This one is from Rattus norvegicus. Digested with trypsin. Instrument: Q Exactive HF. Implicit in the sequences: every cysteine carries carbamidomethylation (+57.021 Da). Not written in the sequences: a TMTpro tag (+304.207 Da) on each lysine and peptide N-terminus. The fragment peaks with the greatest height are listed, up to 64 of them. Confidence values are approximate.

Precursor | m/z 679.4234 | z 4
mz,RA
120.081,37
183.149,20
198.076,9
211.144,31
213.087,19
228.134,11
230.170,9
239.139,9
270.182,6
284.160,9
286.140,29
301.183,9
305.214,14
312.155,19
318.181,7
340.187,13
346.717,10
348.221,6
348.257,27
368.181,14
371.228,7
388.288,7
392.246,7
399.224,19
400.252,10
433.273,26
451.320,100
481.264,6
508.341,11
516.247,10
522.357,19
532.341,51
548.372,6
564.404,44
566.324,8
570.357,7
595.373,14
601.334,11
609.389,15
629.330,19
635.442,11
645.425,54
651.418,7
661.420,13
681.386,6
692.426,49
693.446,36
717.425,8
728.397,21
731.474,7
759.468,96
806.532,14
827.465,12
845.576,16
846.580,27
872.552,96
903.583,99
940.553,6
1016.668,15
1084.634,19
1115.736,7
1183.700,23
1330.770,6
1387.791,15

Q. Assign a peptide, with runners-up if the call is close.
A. QVLNLPDVFGLVVLPLELK
Match confidence: 99%

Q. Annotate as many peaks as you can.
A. [(120.081, "Imm-F"), (183.149, "internal LP-CO"), (211.144, "internal LP"), (213.087, "internal PD"), (228.134, "internal LN"), (270.182, "internal GLV"), (305.214, "intact tag"), (312.155, "internal PDV"), (318.181, "internal FGL"), (340.187, "internal PLE"), (433.273, "b1"), (451.320, "y1"), (516.247, "internal PDVFG"), (532.341, "b2"), (564.404, "y2"), (629.330, "internal PDVFGL"), (645.425, "b3"), (693.446, "y3"), (731.474, "a4"), (759.468, "b4"), (806.532, "y4"), (872.552, "b5"), (903.583, "y5"), (1016.668, "y6"), (1084.634, "b7"), (1115.736, "y7"), (1183.700, "b8"), (1330.770, "b9"), (1387.791, "b10")]